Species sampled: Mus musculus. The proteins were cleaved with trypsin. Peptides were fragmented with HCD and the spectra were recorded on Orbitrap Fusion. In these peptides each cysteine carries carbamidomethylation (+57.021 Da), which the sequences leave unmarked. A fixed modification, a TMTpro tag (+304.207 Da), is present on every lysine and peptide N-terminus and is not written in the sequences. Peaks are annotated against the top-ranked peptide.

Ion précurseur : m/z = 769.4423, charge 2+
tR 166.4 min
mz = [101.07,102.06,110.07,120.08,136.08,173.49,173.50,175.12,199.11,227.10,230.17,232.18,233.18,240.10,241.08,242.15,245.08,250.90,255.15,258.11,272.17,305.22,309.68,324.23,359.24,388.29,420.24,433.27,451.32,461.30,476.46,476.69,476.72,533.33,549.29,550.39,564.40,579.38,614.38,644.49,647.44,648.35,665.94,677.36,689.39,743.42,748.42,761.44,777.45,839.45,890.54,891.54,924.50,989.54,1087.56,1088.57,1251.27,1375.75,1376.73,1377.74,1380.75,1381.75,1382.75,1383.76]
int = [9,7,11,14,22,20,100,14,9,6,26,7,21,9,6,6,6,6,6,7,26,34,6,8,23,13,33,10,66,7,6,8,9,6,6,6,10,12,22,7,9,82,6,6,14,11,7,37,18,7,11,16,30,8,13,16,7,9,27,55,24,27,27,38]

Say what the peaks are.
- Y immonium, 136.08
- cleaved tag, 305.22
- b1, 420.24
- y1, 451.32
- b2, 533.33
- y2, 614.38
- b3, 648.35
- b4-H2O, 743.42
- b4, 761.44
- y3, 777.45
- y4, 890.54
- b5, 924.50
- b6, 1087.56
- b6 isotope, 1088.57

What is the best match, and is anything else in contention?
DLDIYYK
How sure: good, 95%
Also possible: -

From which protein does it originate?
DNA repair protein RAD50 (Rad50, P70388), residues 1120 to 1126; number of other genes with the same peptide: 1.